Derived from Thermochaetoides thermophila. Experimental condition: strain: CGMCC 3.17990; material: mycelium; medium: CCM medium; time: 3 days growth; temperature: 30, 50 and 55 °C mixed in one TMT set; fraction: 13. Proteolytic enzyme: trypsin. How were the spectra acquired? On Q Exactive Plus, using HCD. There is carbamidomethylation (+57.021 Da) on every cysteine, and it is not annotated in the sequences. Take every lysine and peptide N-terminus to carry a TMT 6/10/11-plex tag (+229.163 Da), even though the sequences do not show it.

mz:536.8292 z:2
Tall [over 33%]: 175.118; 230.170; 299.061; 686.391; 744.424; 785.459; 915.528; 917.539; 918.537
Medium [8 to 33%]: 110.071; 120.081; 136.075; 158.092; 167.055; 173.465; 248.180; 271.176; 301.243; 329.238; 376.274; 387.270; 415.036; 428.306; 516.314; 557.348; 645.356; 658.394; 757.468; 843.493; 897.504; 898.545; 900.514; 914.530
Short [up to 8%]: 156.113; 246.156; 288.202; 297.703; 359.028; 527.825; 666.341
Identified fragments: 158.092 [y(1)-NH3], 175.118 [y(1)], 230.170 [whole tag], 271.176 [y(2)-NH3], 288.202 [y(2)], 301.243 [a(1)], 329.238 [b(1)], 387.270 [y(3)], 428.306 [b(2)], 516.314 [y(4)], 527.825 [parent-H2O++], 557.348 [b(3)], 645.356 [y(5)], 658.394 [a(4)], 686.391 [b(4)], 744.424 [y(6)], 757.468 [a(5)], 785.459 [b(5)], 898.545 [b(6)]
Proposed sequence: VVEEVLR, 0.99
Modified residues: only the fixed ones; Formula: C45[13C]4H86N11[15N]O14; Bonds covered: 6 of 6; Protein: Uncharacterized protein (CTHT_0008950, G0S070); Position in protein: 141-147; Residues the ladder does not order: none